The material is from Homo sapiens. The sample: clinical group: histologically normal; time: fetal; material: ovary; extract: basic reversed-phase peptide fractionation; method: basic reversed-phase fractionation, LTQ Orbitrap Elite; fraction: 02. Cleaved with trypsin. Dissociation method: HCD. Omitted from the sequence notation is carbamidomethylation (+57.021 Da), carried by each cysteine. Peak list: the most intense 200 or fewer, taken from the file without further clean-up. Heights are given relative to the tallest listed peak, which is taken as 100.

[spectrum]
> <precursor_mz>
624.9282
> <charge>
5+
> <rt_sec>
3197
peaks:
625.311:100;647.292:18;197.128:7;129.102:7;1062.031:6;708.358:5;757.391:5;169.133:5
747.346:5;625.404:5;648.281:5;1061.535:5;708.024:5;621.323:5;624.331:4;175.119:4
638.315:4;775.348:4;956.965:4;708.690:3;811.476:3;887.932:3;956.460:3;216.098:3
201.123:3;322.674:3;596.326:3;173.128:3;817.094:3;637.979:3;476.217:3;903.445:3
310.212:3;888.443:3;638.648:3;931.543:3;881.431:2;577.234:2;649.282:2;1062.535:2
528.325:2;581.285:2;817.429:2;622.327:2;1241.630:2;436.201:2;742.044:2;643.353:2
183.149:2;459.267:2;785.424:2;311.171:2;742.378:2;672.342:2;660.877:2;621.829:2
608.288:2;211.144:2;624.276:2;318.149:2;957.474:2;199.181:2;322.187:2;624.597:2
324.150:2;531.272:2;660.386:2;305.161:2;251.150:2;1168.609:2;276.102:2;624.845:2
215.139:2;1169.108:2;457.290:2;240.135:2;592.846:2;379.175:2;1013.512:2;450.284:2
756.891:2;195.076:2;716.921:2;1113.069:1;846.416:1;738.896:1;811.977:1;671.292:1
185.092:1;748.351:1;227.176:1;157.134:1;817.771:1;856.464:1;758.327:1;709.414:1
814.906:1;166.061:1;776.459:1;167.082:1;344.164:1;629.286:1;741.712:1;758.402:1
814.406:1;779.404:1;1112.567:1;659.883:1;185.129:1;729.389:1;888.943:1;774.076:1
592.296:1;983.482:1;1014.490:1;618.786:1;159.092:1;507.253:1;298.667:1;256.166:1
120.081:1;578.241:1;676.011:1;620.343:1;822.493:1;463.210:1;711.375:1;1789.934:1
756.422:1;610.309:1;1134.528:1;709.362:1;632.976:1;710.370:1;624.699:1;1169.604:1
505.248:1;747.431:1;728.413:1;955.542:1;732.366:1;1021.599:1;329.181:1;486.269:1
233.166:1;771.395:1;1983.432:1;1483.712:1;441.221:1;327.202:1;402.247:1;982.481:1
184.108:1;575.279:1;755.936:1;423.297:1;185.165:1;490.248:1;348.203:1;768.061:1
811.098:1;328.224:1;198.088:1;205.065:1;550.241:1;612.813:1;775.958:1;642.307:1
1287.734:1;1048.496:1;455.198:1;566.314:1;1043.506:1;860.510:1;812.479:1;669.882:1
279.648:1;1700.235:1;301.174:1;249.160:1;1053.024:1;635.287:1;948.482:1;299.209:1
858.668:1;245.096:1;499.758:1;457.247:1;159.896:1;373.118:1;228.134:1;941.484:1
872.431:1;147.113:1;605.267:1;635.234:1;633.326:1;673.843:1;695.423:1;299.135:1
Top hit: ISQM[+15.9949]PVILTPLHFDRDPLQKQPSCQR
Probability correct: 99%
Mods: oxidation on M4 | Formula: C136H222N40O40S2 | Matched intensity: 39% | Bond coverage: 18 of 25 | Protein match: GMP synthase [glutamine-hydrolyzing] (GMPS, P49915) | Species: Homo sapiens | Neutral mass: 3119.605 Da | Residues the ladder does not order: I1-S2, P5-V6, P10-L11, R15-D16, P17-Q19, C24-Q25
Peak assignments:
- 120.081: imm. F
- 167.082: internal PS-H2O
- 169.133: internal PV-CO
- 173.128: a2
- 175.119: y1
- 183.149: internal PL-CO
- 185.092: internal PS
- 197.128: internal PV
- 198.088: internal SQ-H2O
- 199.181: internal IL-CO
- 201.123: b2
- 211.144: internal PL
- 215.139: internal LT
- 216.098: internal SQ
- 227.176: internal IL
- 245.096: internal M[+15.9949]P
- 251.150: internal LH
- 276.102: internal QM[+15.9949]
- 310.212: internal PVI
- 311.171: b3-H2O
- 324.150: y5^2
- 328.224: internal ILT
- 329.181: b3
- 344.164: internal M[+15.9949]PV
- 348.203: internal PLH
- 379.175: y6-H2O^2
- 423.297: internal PVIL
- 457.247: internal M[+15.9949]PVI
- 463.210: y3
- 476.217: b4
- 507.253: y8-H2O^2
- 550.241: y4
- 592.296: y14^3
- 612.813: y10-NH3^2
- 621.323: y10^2
- 621.829: y10^2+i
- 622.327: y10^2+2i
- 629.286: y5-H2O
- 637.979: y15^3
- 638.315: y15^3+i
- 638.648: y15^3+2i
- 647.292: y5
- 672.342: b6
- 708.024: y17^3
- 708.358: y17^3+i
- 708.690: y17^3+2i
- 738.896: b13-NH3^2
- 741.712: y18^3
- 742.044: y18^3+i
- 742.378: y18^3+2i
- 756.891: y12^2
- 758.327: y6-NH3
- 775.348: y6
- 779.404: y19^3
- 785.424: b7
- 814.406: y13^2
- 814.906: y13^2+i
- 817.094: y20^3
- 817.429: y20^3+i
- 887.932: y14^2
- 903.445: y7
- 956.460: y15^2
- 956.965: y15^2+i
- 957.474: y15^2+2i
- 1013.512: y8-H2O
- 1014.490: y8-NH3
- 1053.024: y17-NH3^2
- 1061.535: y17^2
- 1062.031: y17^2+i
- 1062.535: y17^2+2i
- 1168.609: y19^2
- 1169.108: y19^2+i
- 1169.604: y19^2+2i
- 1241.630: y10